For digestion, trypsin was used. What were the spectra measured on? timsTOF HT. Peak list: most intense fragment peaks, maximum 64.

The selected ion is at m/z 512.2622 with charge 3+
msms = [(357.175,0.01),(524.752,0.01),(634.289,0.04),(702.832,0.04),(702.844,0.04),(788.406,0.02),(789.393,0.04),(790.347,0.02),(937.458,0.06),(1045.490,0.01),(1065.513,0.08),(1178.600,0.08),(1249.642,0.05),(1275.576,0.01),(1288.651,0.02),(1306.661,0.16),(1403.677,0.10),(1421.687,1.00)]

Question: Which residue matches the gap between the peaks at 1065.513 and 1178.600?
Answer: They sit 113.087 apart, and that matches leucine or isoleucine (L/I) (residue mass 113.084).

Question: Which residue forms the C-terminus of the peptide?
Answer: Lysine, K.

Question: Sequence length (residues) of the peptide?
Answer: Length: 13 residues.

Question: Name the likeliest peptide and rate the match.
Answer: IN[Deamidated]GALQFRPC[Carbamidomethyl]TEK [fairly confident]

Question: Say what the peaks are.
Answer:
b4 357.175
y8-NH3++ 524.752
y5 634.289
y12-NH3++ 702.832
y7 937.458
y8 1065.513
y9 1178.600
y10 1249.642
y11-H2O 1288.651
y11 1306.661
y12-H2O 1403.677
y12 1421.687

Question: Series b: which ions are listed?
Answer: b4.

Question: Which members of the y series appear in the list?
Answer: y5, y7, y8, y9, y10, y11 and y12.

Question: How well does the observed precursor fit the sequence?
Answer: Taking 512.2609 as the calculated m/z, the error equals +2.5 ppm.

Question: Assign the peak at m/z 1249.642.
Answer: The peak at m/z 1249.642 is y10: the last 10 residues (ALQFRPCTEK), charge 1+.